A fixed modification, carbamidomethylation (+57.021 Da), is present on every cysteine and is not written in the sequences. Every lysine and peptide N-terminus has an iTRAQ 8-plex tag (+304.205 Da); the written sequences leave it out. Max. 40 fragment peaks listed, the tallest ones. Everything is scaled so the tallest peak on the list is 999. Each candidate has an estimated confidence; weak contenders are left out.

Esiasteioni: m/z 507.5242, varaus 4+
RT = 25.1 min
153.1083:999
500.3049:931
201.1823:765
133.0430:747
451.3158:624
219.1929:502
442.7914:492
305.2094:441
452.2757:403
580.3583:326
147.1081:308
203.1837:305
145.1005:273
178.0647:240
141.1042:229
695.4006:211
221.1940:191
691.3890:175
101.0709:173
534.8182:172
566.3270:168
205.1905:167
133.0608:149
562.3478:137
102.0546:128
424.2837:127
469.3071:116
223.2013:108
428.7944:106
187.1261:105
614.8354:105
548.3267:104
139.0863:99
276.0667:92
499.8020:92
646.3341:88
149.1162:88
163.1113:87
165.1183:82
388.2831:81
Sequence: FKDCCQEK
Certainty: firm
Modifications: only the fixed ones | Formula: C66[13C]21H143N22[15N]3O25S2 | Precursor mass error: -3.3 ppm | Backbone bonds with an ion: 5 of 7 | Neutral mass: 2026.068 Da
Assignments: imm. Q (101.0709); imm. E (102.0546); imm. C(cam) (133.0430); whole tag (305.2094); a1 (424.2837); b2++ (442.7914); y1 (451.3158); b1 (452.2757); b3++ (500.3049); y2-H2O (562.3478); y2 (580.3583); y3-NH3 (691.3890)

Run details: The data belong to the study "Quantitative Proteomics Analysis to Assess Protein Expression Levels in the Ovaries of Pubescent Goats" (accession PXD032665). Organism: Capra hircus. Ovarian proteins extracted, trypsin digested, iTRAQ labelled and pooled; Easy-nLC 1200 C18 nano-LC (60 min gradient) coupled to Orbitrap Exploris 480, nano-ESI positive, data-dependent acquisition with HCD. Sample details: strain: Anhui white goat; material: ovary; itraq mix: prepubertal and pubertal ovaries. The protease here was trypsin.